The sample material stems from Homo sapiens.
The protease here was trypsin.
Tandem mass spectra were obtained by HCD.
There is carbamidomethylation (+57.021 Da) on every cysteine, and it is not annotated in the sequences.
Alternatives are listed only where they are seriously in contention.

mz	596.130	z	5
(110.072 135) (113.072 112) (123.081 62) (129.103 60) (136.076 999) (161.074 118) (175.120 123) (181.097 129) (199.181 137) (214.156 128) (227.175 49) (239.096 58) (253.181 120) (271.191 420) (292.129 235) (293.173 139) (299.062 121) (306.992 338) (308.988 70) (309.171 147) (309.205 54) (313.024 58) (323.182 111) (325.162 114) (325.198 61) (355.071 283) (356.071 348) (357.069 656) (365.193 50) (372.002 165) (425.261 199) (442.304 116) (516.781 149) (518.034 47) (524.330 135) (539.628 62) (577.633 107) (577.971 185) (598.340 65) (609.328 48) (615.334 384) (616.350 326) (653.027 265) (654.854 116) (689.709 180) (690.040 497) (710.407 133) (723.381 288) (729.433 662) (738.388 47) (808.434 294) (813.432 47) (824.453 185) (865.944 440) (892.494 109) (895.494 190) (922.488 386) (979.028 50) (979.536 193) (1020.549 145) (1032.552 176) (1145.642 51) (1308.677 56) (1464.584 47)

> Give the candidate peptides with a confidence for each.
GMVKSLLYQILDGIHYLHANWVLHR (high)

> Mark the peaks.
110.07 = immonium H, 136.08 = immonium Y, 161.07 = a2, 175.12 = y1, 199.18 = LL-CO internal, 227.18 = LL internal, 292.13 = YQ internal, 425.26 = y3, 442.30 = KSLL internal, 516.78 = y8++, 524.33 = y4, 577.63 = y14+++, 577.97 = y14+++ iso1, 598.34 = b6-H2O, 615.33 = y15+++, 616.35 = b6, 653.03 = y16+++, 654.85 = y10++, 710.41 = y5, 723.38 = y11++, 729.43 = b7, 808.43 = y13++, 824.45 = y6, 865.94 = y14++, 892.49 = b8, 895.49 = y7, 922.49 = y15++, 979.03 = y16++, 1020.55 = b9, 1032.55 = y8, 1145.64 = y9, 1308.68 = y10